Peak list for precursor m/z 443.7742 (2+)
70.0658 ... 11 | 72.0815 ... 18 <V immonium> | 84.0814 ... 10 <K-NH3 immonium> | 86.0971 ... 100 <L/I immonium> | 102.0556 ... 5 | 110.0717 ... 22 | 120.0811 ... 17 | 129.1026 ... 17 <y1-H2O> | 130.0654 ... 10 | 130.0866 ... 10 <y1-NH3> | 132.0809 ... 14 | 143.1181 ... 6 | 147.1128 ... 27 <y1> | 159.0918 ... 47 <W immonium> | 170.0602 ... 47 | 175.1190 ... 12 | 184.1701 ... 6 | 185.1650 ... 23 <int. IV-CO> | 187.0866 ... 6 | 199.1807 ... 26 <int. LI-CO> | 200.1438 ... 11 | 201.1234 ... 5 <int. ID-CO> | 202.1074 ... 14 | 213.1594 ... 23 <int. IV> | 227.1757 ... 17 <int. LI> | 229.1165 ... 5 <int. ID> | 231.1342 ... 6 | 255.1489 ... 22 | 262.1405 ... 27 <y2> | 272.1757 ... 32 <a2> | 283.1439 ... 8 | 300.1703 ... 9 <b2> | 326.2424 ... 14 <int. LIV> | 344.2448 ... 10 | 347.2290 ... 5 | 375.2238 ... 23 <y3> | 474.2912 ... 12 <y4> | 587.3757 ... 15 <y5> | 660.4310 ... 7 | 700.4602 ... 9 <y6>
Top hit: WLIVIDK - 0.99
Modified residues: none
Molecular formula: C44H71N9O10
Bond coverage: 6 of 6
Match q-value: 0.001
Protein: Eukaryotic translation initiation factor 4E-1 (ife-1, O45551)

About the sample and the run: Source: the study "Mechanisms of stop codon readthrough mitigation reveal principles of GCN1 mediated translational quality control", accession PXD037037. The study covers Caenorhabditis elegans and Homo sapiens. Peptides were produced with trypsin as the protease. The instrument was Q Exactive HF, and the fragmentation method was HCD.